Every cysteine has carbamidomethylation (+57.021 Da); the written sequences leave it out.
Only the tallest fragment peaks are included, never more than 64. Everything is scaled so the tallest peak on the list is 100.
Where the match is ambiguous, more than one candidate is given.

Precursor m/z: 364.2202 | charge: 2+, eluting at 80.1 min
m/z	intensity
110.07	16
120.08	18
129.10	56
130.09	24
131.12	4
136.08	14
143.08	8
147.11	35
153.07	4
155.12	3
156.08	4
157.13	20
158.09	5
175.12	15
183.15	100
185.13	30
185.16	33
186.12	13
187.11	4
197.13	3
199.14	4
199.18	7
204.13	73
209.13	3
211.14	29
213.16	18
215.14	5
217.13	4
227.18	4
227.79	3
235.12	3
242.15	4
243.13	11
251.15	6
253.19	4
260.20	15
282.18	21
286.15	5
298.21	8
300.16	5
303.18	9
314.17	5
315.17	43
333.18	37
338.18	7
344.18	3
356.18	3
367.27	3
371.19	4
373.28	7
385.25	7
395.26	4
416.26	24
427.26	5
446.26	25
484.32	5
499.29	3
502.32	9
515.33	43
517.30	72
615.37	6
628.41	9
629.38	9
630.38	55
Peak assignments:
ion	m/z
y(1)	147.11
y(2)	204.13
y(3)	333.18
y(4)	446.26
y(5)	517.30
y(6)	630.38
b(2)	211.14
b(3)	282.18
b(4)	395.26
y(1)-H2O	129.10
y(1)-NH3	130.09
y(2)-H2O	186.12
y(2)-NH3	187.11
y(3)-H2O	315.17
y(5)-H2O	499.29
a(2)	183.15
a(4)	367.27
int. LA-CO	157.13
int. LA	185.13
int. LE-CO	215.14
int. LE	243.13
int. LAL	298.21
int. LEG	300.16
int. ALE	314.17
int. ALEG	371.19
int. LALE	427.26
Possible identities:
* PLALEGK (confidence 99%)
Mass error: -2.4 ppm; Explained intensity: 66%; Bonds covered: 6 of 6; Observed mass: 726.426 Da

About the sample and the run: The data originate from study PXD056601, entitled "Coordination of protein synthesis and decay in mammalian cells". The sample material stems from Mus musculus. Enzymatic digestion was performed using trypsin. The instrument in this experiment was Orbitrap Exploris 480; ions were fragmented by HCD.